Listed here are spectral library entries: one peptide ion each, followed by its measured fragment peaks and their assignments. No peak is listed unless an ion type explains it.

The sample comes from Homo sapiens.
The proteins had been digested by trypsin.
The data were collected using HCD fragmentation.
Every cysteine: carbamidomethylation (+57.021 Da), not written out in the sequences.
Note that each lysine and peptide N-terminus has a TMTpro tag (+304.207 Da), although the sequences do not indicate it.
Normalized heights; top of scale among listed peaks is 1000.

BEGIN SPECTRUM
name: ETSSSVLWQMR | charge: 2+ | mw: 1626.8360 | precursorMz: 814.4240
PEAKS
- (112.087, 153) "Imm-R-NH3"
- (158.092, 277) "y1-NH3"
- (159.091, 550) "Imm-W"
- (175.119, 1000) "y1"
- (289.132, 129) "y2-NH3"
- (305.215, 331) "intact tag"
- (306.160, 156) "y2"
- (406.264, 193) "a1"
- (417.188, 126) "y3-NH3"
- (434.217, 105) "y3"
- (434.257, 346) "b1"
- (603.269, 133) "y4-NH3"
- (620.295, 206) "y4"
- (733.376, 137) "y5"
- (778.390, 249) "b5-H2O"
- (796.400, 366) "b5"
- (805.416, 138) "precursor-H2O++"
- (877.462, 201) "b6-H2O"
- (895.470, 531) "b6"
- (919.485, 156) "y7"
- (1006.511, 162) "y8"
- (1008.557, 621) "b7"
- (1093.545, 270) "y9"
- (1194.591, 604) "y10"
END SPECTRUM
Posterior probability: 0.99

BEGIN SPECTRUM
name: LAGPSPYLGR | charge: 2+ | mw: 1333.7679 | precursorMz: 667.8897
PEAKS
- (175.119, 124) "y1"
- (305.215, 231) "intact tag"
- (390.304, 82) "a1"
- (418.299, 129) "b1"
- (461.342, 201) "a2"
- (489.337, 1000) "b2"
- (546.358, 67) "b3"
- (588.309, 50) "y5-NH3"
- (605.339, 64) "y5"
- (643.413, 56) "b4"
- (712.432, 66) "b5-H2O"
- (730.443, 147) "b5"
- (789.423, 65) "y7"
- (846.448, 85) "y8"
- (917.483, 189) "y9"
- (990.557, 37) "b7"
END SPECTRUM
Posterior probability: 0.99

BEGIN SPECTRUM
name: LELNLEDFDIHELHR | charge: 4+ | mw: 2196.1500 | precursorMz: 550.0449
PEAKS
- (110.071, 189) "Imm-H"
- (120.081, 1000) "Imm-F"
- (175.119, 211) "y1"
- (200.139, 85) "internal LN-CO"
- (228.134, 65) "internal LN"
- (235.108, 104) "internal DF-CO"
- (245.077, 42) "internal ED"
- (251.150, 34) "internal IH"
- (263.103, 77) "internal DF"
- (267.109, 27) "internal HE"
- (305.216, 88) "intact tag"
- (312.177, 92) "y2"
- (346.185, 137) "y5++"
- (378.130, 64) "internal DFD"
- (380.193, 36) "internal IHE"
- (390.305, 70) "a1"
- (402.727, 61) "y6++"
- (418.300, 309) "b1"
- (425.263, 120) "y3"
- (460.241, 30) "y7++"
- (460.743, 31) "y7++ isotope"
- (519.347, 74) "a2"
- (533.775, 39) "y8++"
- (547.342, 629) "b2"
- (554.304, 205) "y4"
- (591.286, 62) "y9++"
- (591.789, 64) "y9++ isotope"
- (646.804, 31) "y10-H2O++"
- (647.304, 48) "y10-H2O++ isotope"
- (660.426, 181) "b3"
- (691.362, 321) "y5"
- (746.476, 28) "a4"
- (774.469, 177) "b4"
- (804.446, 107) "y6"
- (919.472, 97) "y7"
- (1066.542, 38) "y8"
- (1181.565, 40) "y9"
- (1182.569, 40) "y9 isotope"
END SPECTRUM
Posterior probability: 0.99

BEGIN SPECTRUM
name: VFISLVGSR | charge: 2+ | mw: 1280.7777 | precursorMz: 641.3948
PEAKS
- (112.087, 309) "Imm-R-NH3"
- (120.081, 176) "Imm-F"
- (158.092, 273) "y1-NH3"
- (175.119, 917) "y1"
- (245.125, 152) "y2-NH3"
- (302.145, 486) "y3-NH3"
- (305.214, 517) "intact tag"
- (319.171, 159) "y3"
- (348.191, 228) "internal FIS"
- (376.289, 150) "a1"
- (401.214, 192) "y4-NH3"
- (404.284, 774) "b1"
- (418.239, 204) "y4"
- (531.323, 247) "y5"
- (551.354, 639) "b2"
- (618.355, 409) "y6"
- (632.388, 230) "precursor-H2O++"
- (636.439, 135) "a3"
- (664.434, 378) "b3"
- (733.456, 491) "b4-H2O"
- (751.469, 695) "b4"
- (846.542, 357) "b5-H2O"
- (864.554, 434) "b5"
- (878.507, 1000) "y8"
- (963.617, 142) "b6"
END SPECTRUM
Posterior probability: 0.99